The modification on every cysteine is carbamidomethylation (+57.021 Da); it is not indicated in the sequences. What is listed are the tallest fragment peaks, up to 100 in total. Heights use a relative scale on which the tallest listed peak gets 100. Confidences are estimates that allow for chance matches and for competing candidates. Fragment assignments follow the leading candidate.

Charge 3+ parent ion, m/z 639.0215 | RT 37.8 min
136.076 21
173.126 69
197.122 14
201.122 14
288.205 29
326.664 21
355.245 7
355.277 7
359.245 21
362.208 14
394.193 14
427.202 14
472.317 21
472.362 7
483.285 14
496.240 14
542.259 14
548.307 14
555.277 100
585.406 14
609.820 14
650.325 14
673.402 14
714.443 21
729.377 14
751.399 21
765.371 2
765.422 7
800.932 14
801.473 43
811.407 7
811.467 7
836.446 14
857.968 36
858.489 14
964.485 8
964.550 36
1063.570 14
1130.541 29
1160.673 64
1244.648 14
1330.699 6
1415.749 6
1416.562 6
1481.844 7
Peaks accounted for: 288.205 y2; 359.245 y3; 472.317 y4; 585.406 y5; 714.443 y6; 801.473 y7; 964.550 y8; 1160.673 y10; 857.968 y15++; 201.122 b2; 800.932 y14-NH3++; 496.240 b5-H2O; 173.126 a2; 555.277 internal-PTDLQ; 136.076 imm(Y)
Peptide: SIPTDLQPVYSELLAIR
Confidence: very high
Theoretical neutral mass: 1914.0462 Da; Precursor mass error: -1.9 ppm; Bonds covered: 9 of 16; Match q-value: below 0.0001; Order taken from the database: S1-I2, P3-Q7, P8-V9, I16-R17

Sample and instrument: The sample: organism: Schwanniomyces etchellsii; strain: CECT 11406; material: yeast cells. The proteins were cleaved with trypsin. The instrument in this experiment was TripleTOF 6600+.